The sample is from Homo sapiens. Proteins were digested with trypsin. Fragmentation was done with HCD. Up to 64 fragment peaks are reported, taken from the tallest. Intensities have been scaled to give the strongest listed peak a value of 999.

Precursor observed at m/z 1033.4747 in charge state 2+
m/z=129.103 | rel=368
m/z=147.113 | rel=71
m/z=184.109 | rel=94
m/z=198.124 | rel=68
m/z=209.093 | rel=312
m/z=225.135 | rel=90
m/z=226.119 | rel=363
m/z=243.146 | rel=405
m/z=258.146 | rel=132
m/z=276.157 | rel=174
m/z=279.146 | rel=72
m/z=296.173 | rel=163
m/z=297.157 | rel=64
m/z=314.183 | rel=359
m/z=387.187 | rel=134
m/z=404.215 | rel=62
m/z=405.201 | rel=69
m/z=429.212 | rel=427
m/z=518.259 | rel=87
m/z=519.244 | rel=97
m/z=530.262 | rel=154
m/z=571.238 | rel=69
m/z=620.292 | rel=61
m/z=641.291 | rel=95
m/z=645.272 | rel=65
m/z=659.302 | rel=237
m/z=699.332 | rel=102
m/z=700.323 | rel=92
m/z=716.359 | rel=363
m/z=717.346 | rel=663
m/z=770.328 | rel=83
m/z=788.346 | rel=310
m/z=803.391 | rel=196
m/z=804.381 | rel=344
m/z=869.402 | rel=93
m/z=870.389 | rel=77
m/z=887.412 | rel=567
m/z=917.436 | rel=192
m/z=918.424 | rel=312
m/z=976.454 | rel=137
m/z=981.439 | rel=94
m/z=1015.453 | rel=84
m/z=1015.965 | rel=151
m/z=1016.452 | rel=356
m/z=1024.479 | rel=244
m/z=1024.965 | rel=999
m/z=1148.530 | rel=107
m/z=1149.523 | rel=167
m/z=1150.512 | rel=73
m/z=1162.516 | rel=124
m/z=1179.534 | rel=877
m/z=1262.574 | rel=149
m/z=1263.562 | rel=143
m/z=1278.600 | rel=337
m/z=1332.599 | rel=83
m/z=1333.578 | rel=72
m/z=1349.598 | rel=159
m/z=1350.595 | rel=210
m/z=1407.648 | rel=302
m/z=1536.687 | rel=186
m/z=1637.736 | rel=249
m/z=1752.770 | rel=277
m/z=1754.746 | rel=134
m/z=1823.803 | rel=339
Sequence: NKADTEEVFNNSPTNQ[+0.9840]EK (tentative, 50%); NKADTEEVFNNSPTN[+0.9840]QEK (tentative, 45%)
The site of the modification is ambiguous.
Protein match: Probable methyltransferase-like protein 25 (METTL25, Q8N6Q8)
Species: Homo sapiens
Explained peaks under the best match: 129.103 (y1-H2O); 147.113 (y1); 225.135 (b2-H2O); 226.119 (b2-NH3); 243.146 (b2); 258.146 (y2-H2O); 276.157 (y2); 296.173 (b3-H2O); 297.157 (b3-NH3); 314.183 (b3); 387.187 (y3-H2O); 405.201 (y3); 429.212 (b4); 519.244 (y4); 530.262 (b5); 571.238 (int. PTNQ[+0.9840]E); 620.292 (y5); 641.291 (b6-H2O); 659.302 (b6); 699.332 (y6-H2O); 700.323 (y6-NH3); 717.346 (y6); 770.328 (b7-H2O); 788.346 (b7); 804.381 (y7); 869.402 (b8-H2O); 870.389 (b8-NH3); 887.412 (b8); 918.424 (y8); 976.454 (y17++); 1024.479 (p-H2O++); 1024.965 (p-NH3++); 1148.530 (b10); 1162.516 (y10-NH3); 1179.534 (y10); 1262.574 (b11); 1278.600 (y11); 1349.598 (b12); 1350.595 (b12 M+1); 1407.648 (y12); 1536.687 (y13); 1637.736 (y14); 1752.770 (y15); 1823.803 (y16)